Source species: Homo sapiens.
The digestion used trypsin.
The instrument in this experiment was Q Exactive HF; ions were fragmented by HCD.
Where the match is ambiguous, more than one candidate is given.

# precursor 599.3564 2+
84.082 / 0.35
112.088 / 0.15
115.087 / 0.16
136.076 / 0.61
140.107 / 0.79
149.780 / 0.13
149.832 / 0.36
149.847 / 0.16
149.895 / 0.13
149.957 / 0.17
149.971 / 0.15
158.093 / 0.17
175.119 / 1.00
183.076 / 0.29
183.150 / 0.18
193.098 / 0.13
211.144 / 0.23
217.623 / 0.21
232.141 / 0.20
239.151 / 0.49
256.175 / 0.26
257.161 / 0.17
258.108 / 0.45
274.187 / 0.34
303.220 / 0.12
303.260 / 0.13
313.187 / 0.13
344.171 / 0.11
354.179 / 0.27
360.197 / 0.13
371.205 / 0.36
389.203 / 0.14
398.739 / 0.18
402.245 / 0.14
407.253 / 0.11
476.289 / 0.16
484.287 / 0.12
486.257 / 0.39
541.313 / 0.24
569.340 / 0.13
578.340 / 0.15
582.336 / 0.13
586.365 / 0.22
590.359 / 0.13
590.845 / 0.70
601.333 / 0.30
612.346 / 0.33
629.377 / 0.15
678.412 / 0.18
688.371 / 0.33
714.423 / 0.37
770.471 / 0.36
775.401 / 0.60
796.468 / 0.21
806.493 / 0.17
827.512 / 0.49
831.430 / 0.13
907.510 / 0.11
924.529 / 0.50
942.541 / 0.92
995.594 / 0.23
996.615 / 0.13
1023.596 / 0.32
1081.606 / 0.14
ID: VRDIQK(prop)QVR
Posterior probability: 0.90
Modifications: propionylation on K6 | Molecular formula: C51H92N18O15 | Precursor error: -0.6 ppm | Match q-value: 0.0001 | Species: Homo sapiens | Observed mass: 1196.698 Da | Order not shown by the fragments: V1-R2
Assigned peaks: 175.119: y1, 274.187: y2, 402.245: y3, 586.365: y4, 714.423: y5, 827.512: y6, 942.541: y7, 256.175: b2, 371.205: b3, 484.287: b4, 612.346: b5, 796.468: b6, 398.739: b6++, 924.529: b7, 1023.596: b8, 158.093: y1-NH3, 257.161: y2-NH3, 569.340: y4-NH3, 1081.606: y8-NH3, 541.313: y8-NH3++, 239.151: b2-NH3, 354.179: b3-NH3, 907.510: b7-NH3, 995.594: a8, 590.359: p-H2O++, 590.845: p-NH3++, 313.187: internal-QK(prop), 112.088: imm R-NH3